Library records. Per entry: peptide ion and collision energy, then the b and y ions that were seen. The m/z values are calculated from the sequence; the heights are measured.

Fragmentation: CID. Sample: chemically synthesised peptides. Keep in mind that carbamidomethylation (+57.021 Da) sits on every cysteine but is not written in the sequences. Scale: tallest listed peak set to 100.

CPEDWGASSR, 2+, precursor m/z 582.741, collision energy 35
175.119 2 y1
239.124 1 y5²⁺
258.091 10 b2
262.151 6 y2
332.164 1 y6²⁺
349.183 31 y3
387.133 25 b3
420.220 21 y4
454.199 9 y8²⁺
477.242 100 y5
502.725 65 y9²⁺
663.321 69 y6
688.240 14 b5
745.261 3 b6
778.348 43 y7
816.298 8 b7
903.330 2 b8
907.390 37 y8
990.362 1 b9
1004.443 7 y9

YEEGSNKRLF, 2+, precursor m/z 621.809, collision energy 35
279.170 5 y2
293.113 29 b2
339.208 2 y5²⁺
382.724 2 y6²⁺
411.235 23 y7²⁺
422.156 12 b3
435.271 25 y3
475.756 100 y8²⁺
479.177 2 b4
482.728 17 b8²⁺
539.270 30 b9²⁺
540.278 29 y9²⁺
563.366 14 y4
566.209 3 b5
677.409 14 y5
680.252 2 b6
764.441 15 y6
808.347 2 b7
821.463 60 y7
950.505 51 y8
964.448 6 b8
1077.532 1 b9
1079.548 2 y9

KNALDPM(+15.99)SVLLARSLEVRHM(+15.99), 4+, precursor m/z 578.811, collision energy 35
166.053 2 y1
214.137 1 b4²⁺
230.110 1 y3²⁺
243.145 2 b2
267.474 1 y6³⁺
279.644 7 y4²⁺
296.485 1 y7³⁺
303.112 1 y2
314.182 4 b3
320.177 5 b6²⁺
344.166 2 y5²⁺
372.198 1 y9³⁺
393.694 12 b7²⁺
427.266 8 b4
437.210 8 b8²⁺
444.224 1 y7²⁺
447.587 15 y11³⁺
459.213 3 y3
475.934 4 b13³⁺
480.610 9 y12³⁺
486.745 7 b9²⁺
509.621 10 y13³⁺
522.274 8 y8²⁺
542.293 67 b5
542.640 67 b15³⁺
543.287 33 b10²⁺
557.793 29 y9²⁺
558.632 54 y14³⁺
585.654 9 b16³⁺
599.829 4 b11²⁺
614.335 76 y10²⁺
618.677 1 b17³⁺
629.326 13 y16³⁺
635.347 4 b12²⁺
639.346 12 b6
667.020 3 y17³⁺
670.710 100 b18³⁺
670.877 100 y11²⁺
687.324 8 y5
690.699 8 y18³⁺
713.398 4 b13²⁺
716.397 18 b19³⁺
720.411 29 y12²⁺
728.714 29 y19³⁺
756.914 5 b14²⁺
763.927 79 y13²⁺
786.381 17 b7
800.408 2 y6
813.456 2 b15²⁺
837.445 6 y14²⁺
873.413 8 b8
877.977 11 b16²⁺
885.971 11 y15²⁺
887.440 5 y7
927.511 1 b17²⁺
943.485 10 y16²⁺
972.482 7 b9
1000.027 10 y17²⁺
1005.562 1 b18²⁺
1043.542 1 y8
1085.566 2 b10
1114.579 1 y9
1198.650 1 b11
1227.663 1 y10

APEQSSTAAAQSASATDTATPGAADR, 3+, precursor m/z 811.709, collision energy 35
290.146 3 y2
344.175 1 y7²⁺
361.183 5 y3
379.693 1 y8²⁺
426.198 2 b4
432.220 1 y4
489.242 4 y5
513.230 2 b5
538.254 2 y11²⁺
586.294 100 y6
652.807 2 y14²⁺
687.342 60 y7
696.323 3 y15²⁺
701.310 5 b7
758.379 12 y8
760.353 4 y16²⁺
772.347 14 b8
795.871 3 y17²⁺
831.390 2 y18²⁺
843.384 12 b9
859.427 7 y9
914.421 13 b10
917.432 3 y20²⁺
974.454 10 y10
1042.480 22 b11
1075.501 12 y11
1129.512 15 b12
1181.541 7 y25²⁺
1200.549 9 b13
1233.571 1 y13
1287.581 6 b14
1304.608 1 y14
1358.618 5 b15
1574.693 1 b17

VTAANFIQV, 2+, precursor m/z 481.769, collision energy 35
201.123 3 b2
246.145 26 y2
272.160 9 b3
343.198 19 b4
359.229 89 y3
457.241 51 b5
506.297 33 y4
604.309 55 b6
620.340 25 y5
691.377 2 y6
717.393 48 b7
762.414 7 y7
845.452 100 b8
863.462 1 y8